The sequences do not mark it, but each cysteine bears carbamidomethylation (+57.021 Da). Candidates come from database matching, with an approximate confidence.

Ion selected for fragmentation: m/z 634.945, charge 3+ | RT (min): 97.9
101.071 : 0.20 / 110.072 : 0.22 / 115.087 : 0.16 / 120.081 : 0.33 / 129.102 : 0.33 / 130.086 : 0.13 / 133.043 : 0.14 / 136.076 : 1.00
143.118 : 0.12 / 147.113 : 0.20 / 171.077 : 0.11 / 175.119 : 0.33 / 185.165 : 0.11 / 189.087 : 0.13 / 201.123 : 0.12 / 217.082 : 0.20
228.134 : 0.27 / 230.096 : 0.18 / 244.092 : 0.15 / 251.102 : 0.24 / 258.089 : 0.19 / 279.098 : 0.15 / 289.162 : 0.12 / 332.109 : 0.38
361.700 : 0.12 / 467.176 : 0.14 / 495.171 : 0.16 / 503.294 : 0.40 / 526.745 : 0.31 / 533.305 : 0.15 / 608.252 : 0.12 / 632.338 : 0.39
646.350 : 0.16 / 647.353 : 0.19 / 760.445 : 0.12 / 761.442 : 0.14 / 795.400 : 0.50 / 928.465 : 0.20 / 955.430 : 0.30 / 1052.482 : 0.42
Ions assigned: y1 +R 175.119, y2 +N 289.162, y4 +TI 503.294, y5 +E 632.338, y6 +Y 795.400, y7 +C 955.430, y8 +P 1052.482, y8^2+ 526.745, b2 +TD 217.082, b3 +D 332.109, b4 +Y 495.171, b5 +L 608.252, a2 189.087, a4 467.176, int IN 228.134, int PC-CO 230.096, int DQ 244.092, int DY-CO 251.102, int PC 258.089, int DY 279.098, immonium Q 101.071, immonium C(cam) 133.043, immonium Y 136.076
Top candidate: TDDYLDQPCYETINR (0.99)
Modified residues: only the fixed ones; Molecular formula: C80H119N21O31S; Monoisotopic mass: 1901.8102 Da; Source protein: Rab GDP dissociation inhibitor beta (GDI2, P50395); Location: 194-208; Organism: Homo sapiens; Precursor neutral mass: 1901.813 Da

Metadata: The sample was taken from Homo sapiens. Sample details: material: brain tissue; clinical group: idiopathic Parkinson's disease. The protease here was trypsin. Spectra were acquired by HCD fragmentation; the instrument was Q Exactive HF.